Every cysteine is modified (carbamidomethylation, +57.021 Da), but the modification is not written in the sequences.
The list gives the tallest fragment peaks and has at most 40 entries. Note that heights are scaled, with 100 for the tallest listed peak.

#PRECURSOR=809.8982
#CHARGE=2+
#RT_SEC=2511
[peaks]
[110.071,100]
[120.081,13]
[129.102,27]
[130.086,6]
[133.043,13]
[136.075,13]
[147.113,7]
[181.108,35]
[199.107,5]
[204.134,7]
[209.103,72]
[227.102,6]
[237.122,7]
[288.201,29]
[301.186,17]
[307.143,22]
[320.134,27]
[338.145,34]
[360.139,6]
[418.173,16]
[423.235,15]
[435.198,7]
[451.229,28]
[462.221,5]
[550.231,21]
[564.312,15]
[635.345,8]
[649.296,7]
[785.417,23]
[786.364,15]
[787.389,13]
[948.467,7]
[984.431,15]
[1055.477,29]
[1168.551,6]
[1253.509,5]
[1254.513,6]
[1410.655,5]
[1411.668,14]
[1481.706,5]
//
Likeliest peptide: HAELIASTFVDQCK (very high)
PTMs: only the fixed ones
Molecular formula: C70H111N19O23S
Calculated mass: 1617.7821 Da
Precursor mass error: -0.2 ppm
Backbone bonds with an ion: 11 of 13
From protein: Ataxin-10 (ATXN10, Q9UBB4)
Location: 271-284
Species: Homo sapiens
Neutral mass: 1617.782 Da
Order not fixed by the main ion series: S7-F9
Assigned peaks: 110.071 imm H, 120.081 imm F, 129.102 y1-H2O+, 130.086 y1-NH3+, 133.043 imm C(cam), 147.113 y1+, 181.108 a2+, 209.103 b2+, 307.143 y2+, 320.134 b3-H2O+, 338.145 b3+, 418.173 y3-NH3+, 423.235 a4+, 435.198 y3+, 451.229 b4+, 550.231 y4+, 564.312 b5+, 635.345 b6+, 649.296 y5+, 984.431 y8+, 1055.477 y9+, 1168.551 y10+, 1481.706 y13+

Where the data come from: The sample under study is from Homo sapiens. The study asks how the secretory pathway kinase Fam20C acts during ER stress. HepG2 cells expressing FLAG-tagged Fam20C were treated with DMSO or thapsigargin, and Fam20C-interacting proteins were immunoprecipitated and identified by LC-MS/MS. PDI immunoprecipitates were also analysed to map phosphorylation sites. Sample conditions: strain: HepG2; material: cells; genotype: FLAG-tagged Fam20C overexpression; extract: anti-FLAG immunoprecipitation, in-gel digest. Cleavage enzyme: trypsin. Fragment spectra were generated by HCD and measured on Q Exactive.